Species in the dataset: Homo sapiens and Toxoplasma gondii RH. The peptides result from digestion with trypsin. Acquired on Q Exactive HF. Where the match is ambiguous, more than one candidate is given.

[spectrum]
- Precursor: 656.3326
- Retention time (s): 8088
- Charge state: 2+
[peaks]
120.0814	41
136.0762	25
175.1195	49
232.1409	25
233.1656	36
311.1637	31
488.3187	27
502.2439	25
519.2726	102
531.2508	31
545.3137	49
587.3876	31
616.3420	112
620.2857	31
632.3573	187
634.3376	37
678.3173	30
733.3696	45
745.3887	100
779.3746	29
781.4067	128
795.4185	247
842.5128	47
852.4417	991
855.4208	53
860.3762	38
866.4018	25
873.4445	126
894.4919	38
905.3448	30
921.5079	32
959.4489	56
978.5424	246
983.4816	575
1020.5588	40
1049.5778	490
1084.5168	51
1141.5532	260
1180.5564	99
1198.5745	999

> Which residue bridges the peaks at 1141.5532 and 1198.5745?
They sit 57.0213 apart, and that matches glycine (G) (residue mass 57.0215).

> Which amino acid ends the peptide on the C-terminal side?
It is arginine (R).

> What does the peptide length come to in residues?
Number of residues: 12.

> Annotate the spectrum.
| m/z | ion |
|---|---|
| 136.0762 | Imm-Y |
| 175.1195 | y1 |
| 502.2439 | y4-NH3 |
| 519.2726 | y4 |
| 632.3573 | y5 |
| 795.4185 | y6 |
| 852.4417 | y7 |
| 983.4816 | y8 |
| 1141.5532 | y10 |
| 1180.5564 | y11-H2O |
| 1198.5745 | y11 |

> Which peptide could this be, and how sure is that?
IGGTMGYLC[Carbamidomethyl]ALR (near certain)